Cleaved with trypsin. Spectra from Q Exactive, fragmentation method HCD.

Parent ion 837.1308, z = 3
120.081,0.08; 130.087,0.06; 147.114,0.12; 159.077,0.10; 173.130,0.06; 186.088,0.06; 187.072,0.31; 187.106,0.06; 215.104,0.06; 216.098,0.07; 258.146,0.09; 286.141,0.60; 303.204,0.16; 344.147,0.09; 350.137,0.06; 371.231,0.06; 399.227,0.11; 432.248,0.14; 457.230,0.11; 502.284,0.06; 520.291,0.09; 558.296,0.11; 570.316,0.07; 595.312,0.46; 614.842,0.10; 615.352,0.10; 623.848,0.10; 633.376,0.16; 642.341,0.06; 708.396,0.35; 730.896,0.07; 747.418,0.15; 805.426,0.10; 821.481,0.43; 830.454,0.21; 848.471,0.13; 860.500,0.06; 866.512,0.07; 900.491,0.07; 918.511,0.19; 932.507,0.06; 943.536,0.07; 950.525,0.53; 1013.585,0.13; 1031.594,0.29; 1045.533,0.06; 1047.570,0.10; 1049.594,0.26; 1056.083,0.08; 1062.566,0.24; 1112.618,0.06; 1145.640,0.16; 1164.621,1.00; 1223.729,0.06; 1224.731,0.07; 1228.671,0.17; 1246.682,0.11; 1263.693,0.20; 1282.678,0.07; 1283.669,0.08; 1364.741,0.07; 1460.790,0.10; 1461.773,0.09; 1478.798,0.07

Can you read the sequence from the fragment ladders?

Since the precursor at m/z 837.1308 has charge 3+, its neutral mass is 2508.371 Da.

y-ion series, C-terminus onward, starting at 19.018 (water plus a proton):
y1 147.114: +128.096 = K
y? 303.204: +156.090 = a gap, perhaps R, or G + V
y? 432.248: +129.044 = E
y? 595.312: +163.064 = Y
y? 708.396: +113.084 = L/I
y? 821.481: +113.085 = L/I
y? 950.525: +129.044 = E
y? 1049.594: +99.069 = V
y? 1164.621: +115.027 = D
y? 1263.693: +99.072 = V
y? 1364.741: +101.048 = T
Step from the last y ion to MH+: 1144.64 = an open gap

Reading from the N-terminal end, the b series starts at a proton (1.007):
b? 187.072: +186.065 = a gap, perhaps W, or A + D, or E + G
b? 286.141: +99.069 = V
b? 399.227: +113.086 = L/I
b? 805.426: +406.199 = an open gap
b? 918.511: +113.085 = L/I
b? 1031.594: +113.083 = L/I
b? 1145.640: +114.046 = N
b? 1246.682: +101.042 = T
b? 1460.790: +214.108 = a gap, perhaps D + V

So far the sequence reads [gap 186.065]VL[gap 406.199]LLNTVDVELLYE[gap 156.090]K, with masses in place of the unread parts. L is written for L/I.

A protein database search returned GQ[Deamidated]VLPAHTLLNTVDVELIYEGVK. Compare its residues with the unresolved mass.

- GQ[Deamidated]: calculated 186.064, observed 186.065
- PAHT: calculated 406.196, observed 406.199
- GV: calculated 156.090, observed 156.090
Total: 2508.348 Da calculated, 2508.371 Da from the precursor.

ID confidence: very high, 98%
Matched peaks: 130.087 is y1-NH3, 147.114 is y1, 159.077 is a2, 187.072 is b2, 215.104 is VD internal, 216.098 is NT internal, 258.146 is a3, 286.141 is b3, 303.204 is y3, 344.147 is DVE internal, 350.137 is YEG internal, 371.231 is a4, 399.227 is b4, 432.248 is y4, 457.230 is DVEL internal, 520.291 is PAHTL internal, 595.312 is y5, 614.842 is b12-H2O^2+, 623.848 is b12^2+, 633.376 is PAHTLL internal, 708.396 is y6, 730.896 is b14^2+, 805.426 is b8, 821.481 is y7, 900.491 is b9-H2O, 918.511 is b9, 932.507 is y8-H2O, 950.525 is y8, 1013.585 is b10-H2O, 1031.594 is b10, 1047.570 is y19-NH3^2+, 1049.594 is y9, 1056.083 is y19^2+, 1112.618 is y20^2+, 1145.640 is b11, 1164.621 is y10, 1228.671 is b12-H2O, 1246.682 is b12, 1263.693 is y11, 1364.741 is y12, 1460.790 is b14